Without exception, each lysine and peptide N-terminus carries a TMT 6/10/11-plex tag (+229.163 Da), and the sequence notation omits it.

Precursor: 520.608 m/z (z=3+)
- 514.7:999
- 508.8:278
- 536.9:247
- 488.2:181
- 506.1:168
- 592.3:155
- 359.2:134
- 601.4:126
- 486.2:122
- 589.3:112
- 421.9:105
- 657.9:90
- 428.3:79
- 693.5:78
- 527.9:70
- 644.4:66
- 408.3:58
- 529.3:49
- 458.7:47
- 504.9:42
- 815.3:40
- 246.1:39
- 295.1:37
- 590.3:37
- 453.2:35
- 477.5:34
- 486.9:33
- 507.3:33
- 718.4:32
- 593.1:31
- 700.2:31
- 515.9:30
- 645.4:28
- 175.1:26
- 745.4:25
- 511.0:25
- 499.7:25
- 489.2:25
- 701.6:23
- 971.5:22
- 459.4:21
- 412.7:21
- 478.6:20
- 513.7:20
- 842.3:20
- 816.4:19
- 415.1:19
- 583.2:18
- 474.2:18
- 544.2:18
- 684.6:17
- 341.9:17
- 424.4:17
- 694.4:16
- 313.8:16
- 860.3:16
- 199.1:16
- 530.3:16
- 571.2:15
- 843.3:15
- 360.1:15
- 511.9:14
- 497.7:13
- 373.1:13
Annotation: 175.1: y1; 246.1: y2; 359.2: y3; 488.2: y4; 589.3: y5; 295.1: y5^2; 718.4: y6; 815.3: y7; 408.3: y7^2; 458.7: y8^2; 428.3: b2; 529.3: b3; 644.4: b4; 745.4: b5; 421.9: b6^2; 971.5: b7; 486.2: b7^2; 536.9: b8^2; 601.4: b9^2; 657.9: b10^2; 693.5: b11^2; 412.7: b6-18^2; 527.9: b8-18^2; 592.3: b9-18^2; 514.7: parent-18^3; 360.1: y3+i; 489.2: y4+i; 530.3: b3+i; 590.3: y5+i; 645.4: b4+i; 816.4: y7+i
Assignment: VVTDTD[Dehydrated]ETELAR
Certainty: moderate, 75%
Other contenders: VVTDTDE[Dehydrated]TELAR [very low, 10%]
Same sequence; the site is what is uncertain.
Protein match: Eukaryotic translation initiation factor 2 subunit 1 (EIF2S1, P05198)
Protein positions: 277-288
Neutral mass: 1558.802 Da

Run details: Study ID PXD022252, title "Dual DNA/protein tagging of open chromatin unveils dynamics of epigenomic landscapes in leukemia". Species of origin: Homo sapiens. The sample: material: nuclear lysate; extract: streptavidin enrichment of biotin-tagged chromatin proteins. The proteins were cleaved with trypsin. The peptide ions were fragmented by CID; the mass spectrometer was LTQ Orbitrap. Fragments were measured at unit resolution, so match them within 0.5 m/z.